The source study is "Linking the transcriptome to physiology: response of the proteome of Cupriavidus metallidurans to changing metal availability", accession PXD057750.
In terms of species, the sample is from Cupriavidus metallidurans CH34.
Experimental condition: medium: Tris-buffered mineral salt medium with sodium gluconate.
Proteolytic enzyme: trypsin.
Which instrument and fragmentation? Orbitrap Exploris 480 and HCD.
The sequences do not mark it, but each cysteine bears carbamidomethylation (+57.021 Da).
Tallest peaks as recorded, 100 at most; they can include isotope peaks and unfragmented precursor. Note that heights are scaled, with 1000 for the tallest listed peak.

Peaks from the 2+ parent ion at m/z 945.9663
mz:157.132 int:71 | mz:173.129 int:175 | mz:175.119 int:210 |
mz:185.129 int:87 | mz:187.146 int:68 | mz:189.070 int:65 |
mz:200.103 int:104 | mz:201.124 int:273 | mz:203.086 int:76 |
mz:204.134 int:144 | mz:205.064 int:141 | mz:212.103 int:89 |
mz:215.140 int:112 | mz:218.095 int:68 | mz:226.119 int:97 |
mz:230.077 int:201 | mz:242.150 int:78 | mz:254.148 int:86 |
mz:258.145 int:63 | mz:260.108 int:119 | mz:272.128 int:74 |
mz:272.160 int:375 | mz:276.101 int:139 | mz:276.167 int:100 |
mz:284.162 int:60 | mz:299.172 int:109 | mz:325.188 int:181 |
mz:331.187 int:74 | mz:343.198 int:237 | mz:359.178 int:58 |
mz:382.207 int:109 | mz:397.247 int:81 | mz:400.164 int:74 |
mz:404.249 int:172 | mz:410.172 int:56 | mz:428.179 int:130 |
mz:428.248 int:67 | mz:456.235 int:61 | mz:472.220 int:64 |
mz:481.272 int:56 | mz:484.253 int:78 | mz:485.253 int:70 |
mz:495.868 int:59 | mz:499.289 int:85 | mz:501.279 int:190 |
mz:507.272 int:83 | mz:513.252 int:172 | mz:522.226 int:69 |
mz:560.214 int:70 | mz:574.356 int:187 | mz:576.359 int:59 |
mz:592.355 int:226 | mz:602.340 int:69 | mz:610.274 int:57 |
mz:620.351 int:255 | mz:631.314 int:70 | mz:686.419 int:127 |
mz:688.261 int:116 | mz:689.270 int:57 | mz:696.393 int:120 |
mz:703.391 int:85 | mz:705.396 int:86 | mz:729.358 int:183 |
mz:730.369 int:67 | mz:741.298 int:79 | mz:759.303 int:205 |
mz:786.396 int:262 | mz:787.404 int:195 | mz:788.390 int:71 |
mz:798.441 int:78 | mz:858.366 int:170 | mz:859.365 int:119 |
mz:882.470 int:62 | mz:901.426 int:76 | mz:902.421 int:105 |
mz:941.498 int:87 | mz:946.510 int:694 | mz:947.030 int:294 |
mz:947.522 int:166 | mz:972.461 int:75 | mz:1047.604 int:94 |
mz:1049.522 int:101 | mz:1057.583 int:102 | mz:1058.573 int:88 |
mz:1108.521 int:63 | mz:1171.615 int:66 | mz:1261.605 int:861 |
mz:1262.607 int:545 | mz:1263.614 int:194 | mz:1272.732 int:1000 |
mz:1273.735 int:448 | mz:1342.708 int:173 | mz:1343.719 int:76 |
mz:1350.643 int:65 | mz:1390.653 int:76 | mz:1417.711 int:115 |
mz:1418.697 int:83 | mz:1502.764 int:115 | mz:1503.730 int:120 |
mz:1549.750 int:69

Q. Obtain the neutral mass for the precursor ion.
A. 1889.918 Da, obtained as 2 × (m/z − 1.00728).

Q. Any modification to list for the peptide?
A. No.

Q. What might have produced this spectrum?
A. SLAAMGVPDSQMEAVSLGK
Assignment confidence: 0.99

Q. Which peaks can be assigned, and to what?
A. 1261.605 -> y12+, 1262.607 -> y12+ 13C, 272.160 -> b3+, 201.124 -> b2+, 343.198 -> b4+, 1263.614 -> y12+ 13C2, 574.356 -> y6+, 325.188 -> b4-H2O+, 173.129 -> a2+, 513.252 -> b6-H2O+, 404.249 -> y4+, 204.134 -> y2+, 428.179 -> int. PDSQ, 260.108 -> int. AMG, 688.261 -> int. PDSQME, 1417.711 -> y14+, 1049.522 -> y10+, 254.148 -> b3-H2O+, 703.391 -> y7+, 631.314 -> y12++, 258.145 -> int. AVS, 456.235 -> b5-H2O+, 689.270 -> int. PDSQME 13C

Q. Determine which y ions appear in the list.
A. y2, y4, y6, y7, y10, y12 and y14.